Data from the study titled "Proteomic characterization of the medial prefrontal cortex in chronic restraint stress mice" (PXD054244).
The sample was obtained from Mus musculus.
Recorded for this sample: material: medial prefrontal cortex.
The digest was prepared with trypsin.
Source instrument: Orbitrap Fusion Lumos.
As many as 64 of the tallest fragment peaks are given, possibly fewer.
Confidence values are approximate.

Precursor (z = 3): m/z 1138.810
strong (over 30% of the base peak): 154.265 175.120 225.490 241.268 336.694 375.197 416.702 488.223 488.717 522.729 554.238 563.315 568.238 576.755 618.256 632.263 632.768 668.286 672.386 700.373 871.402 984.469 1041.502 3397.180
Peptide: [+304.2071]-GGSGHC[+57.0215]DC[+57.0215]QAGYGGEAC[+57.0215]GQC[+57.0215]GLGYFEAER, 90%
Modifications: a TMTpro tag on the N-terminus, carbamidomethylation on C6, carbamidomethylation on C8, carbamidomethylation on C17 and carbamidomethylation on C20 | Intensity explained: 53% | Cleavages seen: 10 of 28 | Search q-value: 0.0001 | Protein match: Protein disulfide isomerase Creld1 (Creld1, Q91XD7) | Measured neutral mass: 3413.408 Da | Order not shown by the fragments: G1-G4, C6-D7, A10-C20, G23-E26, A27-E28
Marked peaks: y(1) (175.120) | y(3) (375.197) | b(7)++ (488.223) | b(4) (563.315) | b(8)++ (568.238) | b(9)++ (632.263) | b(9)++ iso1 (632.768) | b(5) (700.373) | y(7) (871.402) | y(8) (984.469) | y(9) (1041.502)